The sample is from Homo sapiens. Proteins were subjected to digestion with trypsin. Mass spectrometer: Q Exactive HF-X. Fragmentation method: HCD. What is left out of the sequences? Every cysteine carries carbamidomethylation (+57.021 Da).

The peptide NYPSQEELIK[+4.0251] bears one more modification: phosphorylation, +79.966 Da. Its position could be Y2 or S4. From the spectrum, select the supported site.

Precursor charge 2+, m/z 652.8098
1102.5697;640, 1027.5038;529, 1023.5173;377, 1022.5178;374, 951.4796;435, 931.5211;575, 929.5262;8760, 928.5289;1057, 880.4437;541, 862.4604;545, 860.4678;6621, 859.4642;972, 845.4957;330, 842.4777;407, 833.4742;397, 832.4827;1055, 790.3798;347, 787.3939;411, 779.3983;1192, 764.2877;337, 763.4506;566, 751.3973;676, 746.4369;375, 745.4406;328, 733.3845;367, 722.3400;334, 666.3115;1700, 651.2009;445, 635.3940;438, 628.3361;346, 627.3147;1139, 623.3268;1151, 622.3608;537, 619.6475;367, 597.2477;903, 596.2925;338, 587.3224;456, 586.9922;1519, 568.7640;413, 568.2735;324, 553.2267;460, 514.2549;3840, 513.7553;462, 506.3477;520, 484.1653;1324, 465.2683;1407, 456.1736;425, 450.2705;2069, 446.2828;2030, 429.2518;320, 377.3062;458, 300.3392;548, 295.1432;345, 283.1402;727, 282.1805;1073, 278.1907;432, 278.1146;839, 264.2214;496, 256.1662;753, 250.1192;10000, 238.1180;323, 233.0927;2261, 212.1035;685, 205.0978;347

The answer is S4, corresponding to NYPS[+79.9663]QEELIK[+4.0251]. Judged by b2 at 278.1146, y8(2+) at 514.2549 and y8 at 1027.5038, the fit is to S4 and not to Y2.

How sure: 99%
What each peak is:
- y2, 264.2214
- y3, 377.3062
- y4, 506.3477
- y5, 635.3940
- y6, 763.4506
- y8, 1027.5038
- y8(2+), 514.2549
- b2, 278.1146
- y6-18, 745.4406
- y7-98, 832.4827
- y8-98, 929.5262
- y8-98(2+), 465.2683
- a2, 250.1192
- internal PS[+79.9663]QEE, 651.2009
- internal PS[+79.9663]QEEL, 764.2877